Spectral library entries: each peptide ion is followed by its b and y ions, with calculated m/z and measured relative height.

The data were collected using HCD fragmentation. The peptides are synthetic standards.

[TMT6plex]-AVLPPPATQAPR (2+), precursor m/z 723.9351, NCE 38
BEGIN PEAKS
1. 175.119 <4> "y1"
2. 272.172 <8> "y2"
3. 301.207 <63> "b1"
4. 343.209 <4> "y3"
5. 370.706 <2> "y7²⁺"
6. 400.276 <100> "b2"
7. 419.233 <8> "y8²⁺"
8. 467.759 <4> "y9²⁺"
9. 471.267 <2> "y4"
10. 513.360 <67> "b3"
11. 572.315 <2> "y5"
12. 610.413 <4> "b4"
13. 643.352 <1> "y6"
14. 740.405 <7> "y7"
15. 837.458 <15> "y8"
16. 934.510 <67> "y9"
17. 976.603 <1> "b8"
18. 1047.595 <13> "y10"
19. 1146.663 <9> "y11"
END PEAKS

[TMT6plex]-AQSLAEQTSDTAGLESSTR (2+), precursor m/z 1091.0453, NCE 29
BEGIN PEAKS
1. 175.119 <14> "y1"
2. 276.167 <4> "y2"
3. 301.207 <29> "b1"
4. 363.199 <4> "y3"
5. 429.266 <33> "b2"
6. 450.231 <36> "y4"
7. 516.298 <31> "b3"
8. 579.273 <9> "y5"
9. 629.382 <40> "b4"
10. 692.357 <4> "y6"
11. 700.419 <37> "b5"
12. 749.379 <15> "y7"
13. 820.416 <10> "y8"
14. 829.462 <40> "b6"
15. 921.464 <100> "y9"
16. 957.520 <28> "b7"
17. 1036.491 <9> "y10"
18. 1058.568 <19> "b8"
19. 1123.523 <16> "y11"
20. 1145.600 <6> "b9"
21. 1224.570 <24> "y12"
22. 1260.627 <65> "b10"
23. 1352.629 <27> "y13"
24. 1361.675 <8> "b11"
25. 1432.712 <10> "b12"
26. 1481.671 <28> "y14"
27. 1489.733 <6> "b13"
28. 1552.708 <38> "y15"
29. 1602.817 <8> "b14"
30. 1665.793 <11> "y16"
31. 1731.860 <12> "b15"
32. 1752.825 <21> "y17"
33. 1880.883 <11> "y18"
END PEAKS

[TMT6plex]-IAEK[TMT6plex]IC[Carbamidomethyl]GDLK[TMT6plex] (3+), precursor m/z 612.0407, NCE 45
BEGIN PEAKS
1. 343.254 <67> "b1"
2. 376.276 <58> "y1"
3. 414.291 <41> "b2"
4. 450.800 <21> "b4²⁺"
5. 489.360 <100> "y2"
6. 507.342 <5> "b5²⁺"
7. 543.334 <52> "b3"
8. 587.357 <9> "b6²⁺"
9. 604.387 <10> "y3"
10. 615.868 <2> "b7²⁺"
11. 646.394 <6> "y7²⁺"
12. 661.408 <27> "y4"
13. 673.381 <33> "b8²⁺"
14. 710.915 <3> "y8²⁺"
15. 729.923 <2> "b9²⁺"
16. 821.439 <47> "y5"
17. 900.592 <6> "b4"
18. 934.523 <25> "y6"
19. 1345.755 <4> "b8"
END PEAKS

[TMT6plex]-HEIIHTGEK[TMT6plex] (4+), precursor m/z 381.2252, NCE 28
BEGIN PEAKS
1. 184.118 <46> "b1²⁺"
2. 248.639 <17> "b2²⁺"
3. 287.171 <22> "b5³⁺"
4. 305.182 <12> "b3²⁺"
5. 320.854 <15> "b6³⁺"
6. 332.197 <8> "y4²⁺"
7. 339.861 <8> "b7³⁺"
8. 367.229 <85> "b1"
9. 376.276 <100> "y1"
10. 382.875 <12> "b8³⁺"
11. 400.727 <37> "y5²⁺"
12. 430.253 <29> "b5²⁺"
13. 457.269 <20> "y6²⁺"
14. 496.272 <42> "b2"
15. 505.318 <56> "y2"
16. 509.288 <5> "b7²⁺"
17. 513.811 <9> "y7²⁺"
18. 562.340 <96> "y3"
19. 578.332 <9> "y8²⁺"
20. 609.356 <41> "b3"
21. 663.387 <29> "y4"
22. 722.440 <54> "b4"
23. 800.446 <5> "y5"
END PEAKS

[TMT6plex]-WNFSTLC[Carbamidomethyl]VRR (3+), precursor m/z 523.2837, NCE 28
BEGIN PEAKS
1. 175.119 <76> "y1"
2. 215.648 <8> "y3²⁺"
3. 295.663 <9> "y4²⁺"
4. 331.220 <5> "y2"
5. 352.205 <11> "y5²⁺"
6. 402.729 <12> "y6²⁺"
7. 416.250 <12> "b1"
8. 430.288 <8> "y3"
9. 446.245 <8> "y7²⁺"
10. 519.779 <9> "y8²⁺"
11. 530.292 <100> "b2"
12. 576.801 <24> "y9²⁺"
13. 590.319 <23> "y4"
14. 677.361 <42> "b3"
15. 697.366 <65> "b9²⁺"
16. 703.403 <11> "y5"
17. 764.393 <30> "b4"
18. 804.451 <9> "y6"
19. 865.441 <38> "b5"
20. 891.483 <5> "y7"
21. 978.525 <14> "b6"
22. 1138.555 <6> "b7"
23. 1152.594 <2> "y9"
24. 1237.624 <5> "b8"
END PEAKS

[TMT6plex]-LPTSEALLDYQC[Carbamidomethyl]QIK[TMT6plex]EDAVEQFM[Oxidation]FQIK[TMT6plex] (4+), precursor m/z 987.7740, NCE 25
BEGIN PEAKS
1. 343.254 <6> "b1"
2. 376.276 <100> "y1"
3. 456.265 <6> "y5²⁺"
4. 489.360 <62> "y2"
5. 529.799 <12> "y6²⁺"
6. 593.828 <12> "y7²⁺"
7. 617.418 <50> "y3"
8. 658.350 <6> "y8²⁺"
9. 764.487 <62> "y4"
10. 828.466 <19> "b6"
11. 911.522 <44> "y5"
12. 941.551 <19> "b7"
13. 1044.066 <12> "y13²⁺"
14. 1054.635 <19> "b8"
15. 1058.591 <31> "y6"
16. 1100.608 <6> "y14²⁺"
17. 1110.111 <25> "b15²⁺"
18. 1169.661 <25> "b9"
19. 1174.632 <12> "b16²⁺"
20. 1186.649 <19> "y7"
21. 1232.146 <19> "b17²⁺"
22. 1244.653 <12> "y16²⁺"
23. 1267.664 <31> "b18²⁺"
24. 1308.682 <6> "y17²⁺"
25. 1315.692 <19> "y8"
26. 1317.198 <75> "b19²⁺"
27. 1332.725 <12> "b10"
28. 1381.720 <38> "b20²⁺"
29. 1445.749 <25> "b21²⁺"
30. 1460.783 <6> "b11"
31. 1519.283 <6> "b22²⁺"
END PEAKS

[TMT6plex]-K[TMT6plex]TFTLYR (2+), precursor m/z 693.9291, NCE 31
BEGIN PEAKS
1. 175.119 <100> "y1"
2. 338.182 <9> "y2"
3. 451.266 <6> "y3"
4. 468.800 <19> "b4²⁺"
5. 525.342 <36> "b5²⁺"
6. 552.314 <7> "y4"
7. 587.428 <25> "b1"
8. 606.873 <47> "b6²⁺"
9. 688.476 <6> "b2"
10. 699.382 <10> "y5"
11. 800.430 <24> "y6"
12. 835.544 <7> "b3"
13. 936.592 <13> "b4"
14. 1049.676 <29> "b5"
15. 1212.739 <74> "b6"
END PEAKS

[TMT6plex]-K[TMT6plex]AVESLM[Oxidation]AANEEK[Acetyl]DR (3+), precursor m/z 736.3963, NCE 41
BEGIN PEAKS
1. 175.119 <83> "y1"
2. 290.146 <8> "y2"
3. 294.218 <25> "b1²⁺"
4. 329.736 <49> "b2²⁺"
5. 379.270 <47> "b3²⁺"
6. 443.792 <100> "b4²⁺"
7. 460.251 <24> "y3"
8. 487.308 <99> "b5²⁺"
9. 543.850 <42> "b6²⁺"
10. 587.428 <15> "b1"
11. 589.294 <21> "y4"
12. 617.367 <9> "b7²⁺"
13. 652.886 <2> "b8²⁺"
14. 658.465 <12> "b2"
15. 718.337 <9> "y5"
16. 757.534 <7> "b3"
17. 832.380 <13> "y6"
18. 886.576 <12> "b4"
19. 903.417 <17> "y7"
20. 973.608 <8> "b5"
21. 974.454 <17> "y8"
22. 1086.692 <3> "b6"
END PEAKS

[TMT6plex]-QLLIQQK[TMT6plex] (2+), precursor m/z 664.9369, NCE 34
BEGIN PEAKS
1. 358.229 <94> "b1"
2. 376.276 <46> "y1"
3. 471.313 <75> "b2"
4. 486.326 <2> "y6²⁺"
5. 504.334 <48> "y2"
6. 584.397 <100> "b3"
7. 632.393 <85> "y3"
8. 697.481 <65> "b4"
9. 745.477 <65> "y4"
10. 825.540 <31> "b5"
11. 858.561 <55> "y5"
12. 953.598 <21> "b6"
13. 971.645 <67> "y6"
END PEAKS

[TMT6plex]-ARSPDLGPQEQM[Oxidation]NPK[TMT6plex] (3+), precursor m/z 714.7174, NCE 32
BEGIN PEAKS
1. 229.158 <3> "b2²⁺"
2. 237.168 <7> "y2²⁺"
3. 272.674 <4> "b3²⁺"
4. 294.189 <2> "y3²⁺"
5. 301.207 <2> "b1"
6. 367.707 <2> "y4²⁺"
7. 376.276 <18> "y1"
8. 378.714 <93> "b5²⁺"
9. 431.736 <2> "y5²⁺"
10. 435.256 <6> "b6²⁺"
11. 457.308 <3> "b2"
12. 463.766 <9> "b7²⁺"
13. 473.328 <100> "y2"
14. 512.293 <9> "b8²⁺"
15. 544.340 <3> "b3"
16. 576.322 <30> "b9²⁺"
17. 587.371 <32> "y3"
18. 608.813 <8> "y8²⁺"
19. 637.324 <3> "y9²⁺"
20. 640.843 <51> "b10²⁺"
21. 704.873 <49> "b11²⁺"
22. 734.407 <16> "y4"
23. 756.420 <19> "b5"
24. 778.390 <13> "b12²⁺"
25. 799.906 <1> "y12²⁺"
26. 835.412 <17> "b13²⁺"
27. 862.465 <9> "y5"
28. 869.504 <8> "b6"
29. 926.526 <16> "b7"
30. 991.508 <5> "y6"
31. 1119.567 <2> "y7"
32. 1151.637 <5> "b9"
33. 1216.619 <1> "y8"
34. 1273.641 <2> "y9"
35. 1280.680 <5> "b10"
36. 1386.725 <6> "y10"
37. 1408.738 <2> "b11"
END PEAKS

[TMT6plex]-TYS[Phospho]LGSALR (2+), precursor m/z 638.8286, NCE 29
BEGIN PEAKS
1. 175.119 <95> "y1"
2. 288.203 <17> "y2"
3. 331.218 <37> "b1"
4. 359.240 <19> "y3"
5. 446.272 <14> "y4"
6. 494.281 <20> "b2"
7. 503.294 <37> "y5"
8. 616.378 <100> "y6"
9. 783.376 <4> "y7"
10. 989.454 <5> "b7"
11. 1102.538 <11> "b8"
END PEAKS

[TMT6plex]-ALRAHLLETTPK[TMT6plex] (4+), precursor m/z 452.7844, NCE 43
BEGIN PEAKS
1. 237.168 <32> "y2²⁺"
2. 260.168 <1> "b5³⁺"
3. 285.700 <13> "b3²⁺"
4. 301.207 <11> "b1"
5. 321.218 <5> "b4²⁺"
6. 376.276 <90> "y1"
7. 389.748 <91> "b5²⁺"
8. 414.291 <6> "b2"
9. 446.290 <46> "b6²⁺"
10. 473.328 <100> "y2"
11. 502.832 <22> "b7²⁺"
12. 567.353 <15> "b8²⁺"
13. 570.393 <4> "b3"
14. 574.376 <1> "y3"
15. 641.430 <7> "b4"
16. 778.489 <12> "b5"
17. 891.573 <3> "b6"
END PEAKS

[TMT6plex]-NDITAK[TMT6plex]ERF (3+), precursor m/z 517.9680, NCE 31
BEGIN PEAKS
1. 166.086 <6> "y1"
2. 322.187 <14> "y2"
3. 344.213 <3> "b1"
4. 440.266 <4> "y5²⁺"
5. 459.240 <88> "b2"
6. 490.790 <5> "y6²⁺"
7. 547.332 <100> "y7²⁺"
8. 551.337 <26> "b6²⁺"
9. 572.324 <16> "b3"
10. 604.845 <7> "y8²⁺"
11. 615.858 <46> "b7²⁺"
12. 673.372 <8> "b4"
13. 980.573 <4> "y6"
END PEAKS